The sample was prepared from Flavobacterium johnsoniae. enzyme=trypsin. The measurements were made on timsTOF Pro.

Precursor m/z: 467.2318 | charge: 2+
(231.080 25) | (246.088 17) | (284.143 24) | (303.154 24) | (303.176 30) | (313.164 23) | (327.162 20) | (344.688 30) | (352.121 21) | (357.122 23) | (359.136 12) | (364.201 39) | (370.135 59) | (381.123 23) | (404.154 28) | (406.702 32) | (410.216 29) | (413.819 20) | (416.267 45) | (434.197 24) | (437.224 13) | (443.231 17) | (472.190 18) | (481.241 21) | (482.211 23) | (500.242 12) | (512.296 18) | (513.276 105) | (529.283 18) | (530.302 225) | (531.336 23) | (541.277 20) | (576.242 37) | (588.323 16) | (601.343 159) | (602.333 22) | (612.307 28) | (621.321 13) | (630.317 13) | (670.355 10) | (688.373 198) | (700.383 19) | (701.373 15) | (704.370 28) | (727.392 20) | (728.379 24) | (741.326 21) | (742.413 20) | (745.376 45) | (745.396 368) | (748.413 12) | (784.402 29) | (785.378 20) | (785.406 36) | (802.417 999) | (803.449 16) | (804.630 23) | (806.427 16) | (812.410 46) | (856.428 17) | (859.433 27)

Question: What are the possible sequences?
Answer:
#1 MGGSANIQR (confident, 99%)

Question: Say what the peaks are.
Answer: y8 = 802.417, y7 = 745.396, y4 = 530.302, y6 = 688.373, y5 = 601.343, y4-NH3 = 513.276, y3 = 416.267, y7-H2O++ = 364.201, y2 = 303.176, y6++ = 344.688, y8-H2O = 784.402, b5 = 404.154, y7-NH3 = 728.379, b8-H2O = 741.326, y7-H2O = 727.392, y8-NH3 = 785.378, y4-H2O = 512.296, b3 = 246.088, y6-H2O = 670.355

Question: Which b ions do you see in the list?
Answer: b3 and b5.

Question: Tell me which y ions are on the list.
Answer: y2, y3, y4, y5, y6, y7 and y8.

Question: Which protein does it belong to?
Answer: DNA gyrase subunit B (gyrB, A0A1M7C1Y7), residues 573 to 581.